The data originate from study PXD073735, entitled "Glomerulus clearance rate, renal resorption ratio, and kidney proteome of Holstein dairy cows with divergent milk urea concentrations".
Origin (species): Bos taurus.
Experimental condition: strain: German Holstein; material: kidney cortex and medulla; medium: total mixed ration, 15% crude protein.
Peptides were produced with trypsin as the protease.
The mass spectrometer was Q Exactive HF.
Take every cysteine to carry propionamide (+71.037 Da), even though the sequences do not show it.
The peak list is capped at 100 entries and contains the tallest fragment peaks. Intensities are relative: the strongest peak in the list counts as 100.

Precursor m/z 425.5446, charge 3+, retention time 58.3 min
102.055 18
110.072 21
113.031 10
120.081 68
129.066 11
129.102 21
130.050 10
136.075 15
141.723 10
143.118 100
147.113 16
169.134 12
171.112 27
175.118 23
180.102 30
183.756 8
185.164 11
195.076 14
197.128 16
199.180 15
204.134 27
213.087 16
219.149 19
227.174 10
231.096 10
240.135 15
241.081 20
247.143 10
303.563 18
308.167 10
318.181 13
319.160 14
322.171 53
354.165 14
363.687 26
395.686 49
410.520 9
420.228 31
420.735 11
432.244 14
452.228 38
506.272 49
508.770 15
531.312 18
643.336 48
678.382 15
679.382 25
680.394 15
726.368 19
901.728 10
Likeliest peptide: EELLM[+15.9949]HLW[+31.9898]R - 90%
PTMs: oxidation on M5 and dioxidation on W8
Elemental formula: C56H87N15O17S
Precursor mass error: -0.4 ppm
Protein match: Carnosine dipeptidase 1 (CNDP1, F1MWP9)
Residues: 335-343
Organism: Bos taurus
Peak identities: a1 at 102.055, H immonium at 110.072, y1 at 175.118, a2 at 231.096, b2-18 at 241.081, y4^2 at 322.171, b3-18 at 354.165, y5-64^2 at 363.687, y5^2 at 395.686, y6-64^2 at 420.228, y6^2 at 452.228, y3 at 506.272, y7^2 at 508.770, y4 at 643.336, y5-64 at 726.368